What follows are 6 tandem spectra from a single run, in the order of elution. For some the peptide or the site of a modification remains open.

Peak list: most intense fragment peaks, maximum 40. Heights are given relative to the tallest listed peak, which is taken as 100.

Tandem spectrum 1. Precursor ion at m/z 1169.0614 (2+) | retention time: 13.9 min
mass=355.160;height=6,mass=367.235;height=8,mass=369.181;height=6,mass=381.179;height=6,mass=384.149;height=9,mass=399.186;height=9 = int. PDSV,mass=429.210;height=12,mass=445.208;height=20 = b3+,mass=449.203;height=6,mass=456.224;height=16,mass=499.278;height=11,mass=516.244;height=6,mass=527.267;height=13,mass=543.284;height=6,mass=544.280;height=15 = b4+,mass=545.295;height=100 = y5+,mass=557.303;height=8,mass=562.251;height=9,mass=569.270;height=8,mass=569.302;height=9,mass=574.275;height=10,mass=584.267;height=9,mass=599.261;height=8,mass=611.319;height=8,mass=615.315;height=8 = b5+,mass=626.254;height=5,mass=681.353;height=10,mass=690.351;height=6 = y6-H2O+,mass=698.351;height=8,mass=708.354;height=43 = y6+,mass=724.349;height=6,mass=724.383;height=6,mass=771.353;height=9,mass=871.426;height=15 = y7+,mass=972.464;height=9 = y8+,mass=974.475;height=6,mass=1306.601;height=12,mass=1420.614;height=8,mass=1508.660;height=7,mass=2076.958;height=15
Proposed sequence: LEW(ox)VASISGGVSYTYYPDSVK, 40%

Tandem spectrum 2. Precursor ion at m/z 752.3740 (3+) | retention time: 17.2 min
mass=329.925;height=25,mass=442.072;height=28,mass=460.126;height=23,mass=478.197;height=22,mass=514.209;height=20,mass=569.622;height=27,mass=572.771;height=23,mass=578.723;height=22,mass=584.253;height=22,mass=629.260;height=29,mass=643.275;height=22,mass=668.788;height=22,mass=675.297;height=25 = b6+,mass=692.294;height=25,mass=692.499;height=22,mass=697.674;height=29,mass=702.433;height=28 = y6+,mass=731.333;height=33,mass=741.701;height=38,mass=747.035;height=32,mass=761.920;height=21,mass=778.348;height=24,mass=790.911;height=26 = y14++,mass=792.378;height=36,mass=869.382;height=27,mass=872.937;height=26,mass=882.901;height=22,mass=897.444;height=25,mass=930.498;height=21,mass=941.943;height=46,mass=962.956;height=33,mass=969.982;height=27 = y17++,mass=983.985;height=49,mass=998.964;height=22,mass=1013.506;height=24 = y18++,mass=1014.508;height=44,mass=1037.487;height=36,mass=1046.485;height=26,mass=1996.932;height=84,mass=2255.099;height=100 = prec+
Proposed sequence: TQSTQENSLQEVVAIDTLLK plus a calcium ion in place of two protons (+37.947 Da), site not determined, 30%

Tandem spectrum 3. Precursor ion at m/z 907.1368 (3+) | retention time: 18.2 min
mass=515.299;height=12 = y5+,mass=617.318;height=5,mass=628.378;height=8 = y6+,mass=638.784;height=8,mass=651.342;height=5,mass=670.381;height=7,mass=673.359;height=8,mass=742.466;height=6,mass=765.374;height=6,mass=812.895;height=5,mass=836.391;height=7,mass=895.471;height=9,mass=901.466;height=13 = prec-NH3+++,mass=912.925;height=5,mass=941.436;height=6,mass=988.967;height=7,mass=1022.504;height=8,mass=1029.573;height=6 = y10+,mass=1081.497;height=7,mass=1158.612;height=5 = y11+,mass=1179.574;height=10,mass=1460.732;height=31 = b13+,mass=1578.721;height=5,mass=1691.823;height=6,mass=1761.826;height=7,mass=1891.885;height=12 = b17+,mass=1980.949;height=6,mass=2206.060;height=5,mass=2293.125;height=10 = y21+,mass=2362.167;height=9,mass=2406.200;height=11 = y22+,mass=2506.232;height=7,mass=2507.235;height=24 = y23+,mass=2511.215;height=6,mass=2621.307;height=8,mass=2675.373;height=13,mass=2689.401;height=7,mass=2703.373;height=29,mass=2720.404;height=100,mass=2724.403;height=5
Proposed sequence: VLTINELISPNLDTESNSLLATPAR with a calcium ion in place of two protons (+37.947 Da); the site is not settled, 40%

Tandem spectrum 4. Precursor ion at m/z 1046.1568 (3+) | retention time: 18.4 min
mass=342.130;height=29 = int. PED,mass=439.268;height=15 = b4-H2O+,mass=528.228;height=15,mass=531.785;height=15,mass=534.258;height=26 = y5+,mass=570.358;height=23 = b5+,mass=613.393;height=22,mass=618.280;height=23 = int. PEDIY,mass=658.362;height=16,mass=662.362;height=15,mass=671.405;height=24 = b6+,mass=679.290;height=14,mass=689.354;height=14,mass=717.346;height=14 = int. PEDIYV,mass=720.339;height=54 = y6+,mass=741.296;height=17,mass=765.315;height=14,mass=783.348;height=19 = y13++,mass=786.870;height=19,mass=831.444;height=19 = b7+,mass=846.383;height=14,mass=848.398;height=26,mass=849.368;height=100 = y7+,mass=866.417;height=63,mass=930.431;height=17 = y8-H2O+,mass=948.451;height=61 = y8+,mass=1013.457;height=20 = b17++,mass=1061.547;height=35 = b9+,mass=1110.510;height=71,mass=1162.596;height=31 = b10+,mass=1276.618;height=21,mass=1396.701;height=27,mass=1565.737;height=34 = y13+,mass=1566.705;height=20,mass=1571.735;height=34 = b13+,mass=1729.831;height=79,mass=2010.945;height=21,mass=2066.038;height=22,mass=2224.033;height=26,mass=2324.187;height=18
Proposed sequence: KQVTLTC(cam)MVTDFM(ox)PEDIYVEWTNN(deam)GK, 75%; alternatively KQVTLTC(cam)MVTDFM(ox)PEDIYVEWTN(deam)NGK, 15%
Too few site-determining ions to place the modification firmly.

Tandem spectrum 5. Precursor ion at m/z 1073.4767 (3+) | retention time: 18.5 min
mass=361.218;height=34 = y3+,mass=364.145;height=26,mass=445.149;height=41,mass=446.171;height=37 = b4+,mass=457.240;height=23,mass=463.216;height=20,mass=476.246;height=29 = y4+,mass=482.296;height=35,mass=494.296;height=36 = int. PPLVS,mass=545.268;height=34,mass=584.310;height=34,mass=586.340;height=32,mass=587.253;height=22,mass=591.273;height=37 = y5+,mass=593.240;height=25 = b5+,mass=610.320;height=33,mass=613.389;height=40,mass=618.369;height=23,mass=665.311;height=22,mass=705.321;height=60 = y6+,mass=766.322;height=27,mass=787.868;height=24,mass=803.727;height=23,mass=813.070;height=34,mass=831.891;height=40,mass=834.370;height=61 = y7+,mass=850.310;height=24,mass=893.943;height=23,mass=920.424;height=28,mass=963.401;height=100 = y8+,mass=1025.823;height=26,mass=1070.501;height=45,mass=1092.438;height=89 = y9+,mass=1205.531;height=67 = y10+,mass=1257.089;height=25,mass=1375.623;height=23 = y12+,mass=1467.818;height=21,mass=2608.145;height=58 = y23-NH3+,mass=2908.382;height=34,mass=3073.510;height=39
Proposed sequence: NAEMFPS(ph)PT(ph)PPLVSP(ox)TAVIEEENDDSVR isolated at M+1, 20%; alternatively NAEMFP(ox)S(ph)PT(ph)PPLVSPTAVIEEENDDSVR isolated at M+1, 15%; alternatively NAEMFPS(ph)P(ox)T(ph)PPLVSPTAVIEEENDDSVR isolated at M+1, 15%; alternatively NAEMFPS(ph)PT(ph)P(ox)PLVSPTAVIEEENDDSVR isolated at M+1, 15%
Too few site-determining ions to place the modification firmly.

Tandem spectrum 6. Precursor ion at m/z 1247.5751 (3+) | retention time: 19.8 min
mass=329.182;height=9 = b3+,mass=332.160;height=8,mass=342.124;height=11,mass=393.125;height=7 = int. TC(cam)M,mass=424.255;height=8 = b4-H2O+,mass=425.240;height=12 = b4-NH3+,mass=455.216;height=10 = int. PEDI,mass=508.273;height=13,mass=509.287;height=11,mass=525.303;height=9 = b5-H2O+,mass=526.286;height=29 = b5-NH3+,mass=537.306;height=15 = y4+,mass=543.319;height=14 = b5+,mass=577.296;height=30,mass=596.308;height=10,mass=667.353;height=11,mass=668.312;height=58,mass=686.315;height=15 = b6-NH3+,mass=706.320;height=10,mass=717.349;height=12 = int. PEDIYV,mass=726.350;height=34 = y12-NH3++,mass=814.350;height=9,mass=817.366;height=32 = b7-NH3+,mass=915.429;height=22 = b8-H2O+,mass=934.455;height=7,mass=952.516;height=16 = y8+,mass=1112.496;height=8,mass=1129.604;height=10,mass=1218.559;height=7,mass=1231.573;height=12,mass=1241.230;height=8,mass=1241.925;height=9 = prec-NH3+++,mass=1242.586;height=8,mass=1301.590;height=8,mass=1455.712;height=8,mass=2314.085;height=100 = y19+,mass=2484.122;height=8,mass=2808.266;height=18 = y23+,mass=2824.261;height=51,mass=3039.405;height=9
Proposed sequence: QVTLTC(cam)MVTDFMPEDIYVEWTNN(deam)GKTELNYK, 55%

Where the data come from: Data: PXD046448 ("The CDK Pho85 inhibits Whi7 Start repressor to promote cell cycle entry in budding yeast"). The sample material stems from Saccharomyces cerevisiae. Phosphoproteomics of budding yeast comparing wild-type and pho85 deletion cells expressing GAL1-driven WHI7-HA induced with beta-estradiol. Whi7 was immunoprecipitated and phosphopeptides were enriched to find Pho85-dependent phosphorylation. Cleaved with trypsin.